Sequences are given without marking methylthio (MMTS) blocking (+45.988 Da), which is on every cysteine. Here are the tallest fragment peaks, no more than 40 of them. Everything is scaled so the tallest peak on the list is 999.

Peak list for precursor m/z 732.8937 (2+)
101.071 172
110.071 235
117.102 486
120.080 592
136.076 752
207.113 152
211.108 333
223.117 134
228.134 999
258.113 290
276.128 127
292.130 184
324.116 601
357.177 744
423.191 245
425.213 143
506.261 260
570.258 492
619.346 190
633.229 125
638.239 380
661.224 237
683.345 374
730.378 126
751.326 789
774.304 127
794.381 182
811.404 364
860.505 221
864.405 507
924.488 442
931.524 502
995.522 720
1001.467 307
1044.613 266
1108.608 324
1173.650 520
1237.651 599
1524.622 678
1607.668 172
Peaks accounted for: 423.191 -> y3 +M(ox)EK, 570.258 -> y4 +F, 683.345 -> y5 +I, 811.404 -> y6 +Q, 924.488 -> y7 +L, 995.522 -> y8 +A, 1108.608 -> y9 +I, 1237.651 -> y10 +E, 228.134 -> b2 +VQ, 357.177 -> b3 +E, 506.261 -> y4-CH4SO, 619.346 -> y5-CH4SO, 794.381 -> y6-NH3, 931.524 -> y8-CH4SO, 1044.613 -> y9-CH4SO, 1173.650 -> y10-CH4SO, 211.108 -> b2-NH3, 101.071 -> Imm-Q, 120.080 -> Imm-F
Proposed peptide: VQEIALQIFM(ox)EK
Reliability: 99%
Mods: oxidation on M10 | Elemental formula: C66H109N15O20S | Precursor mass error: +2.4 ppm | Matched intensity: 55% | Cleavages seen: 8 of 11 | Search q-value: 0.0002 | Precursor neutral mass: 1463.773 Da | Residues the ladder does not order: V1-Q2, M10-K12
Likely also present: FSYQM(ox)PGGCYHILAQDCR (3+), giving 324.116 -> y2, 638.239 -> y5, 751.326 -> y6, 864.405 -> y7, 1001.467 -> y8, 1524.622 -> y13

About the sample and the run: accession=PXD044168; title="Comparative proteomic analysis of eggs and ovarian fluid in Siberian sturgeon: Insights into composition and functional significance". The sample was sourced from Acipenser baerii. The digesting enzyme was trypsin. Mass spectrometer used: Orbitrap Exploris 480.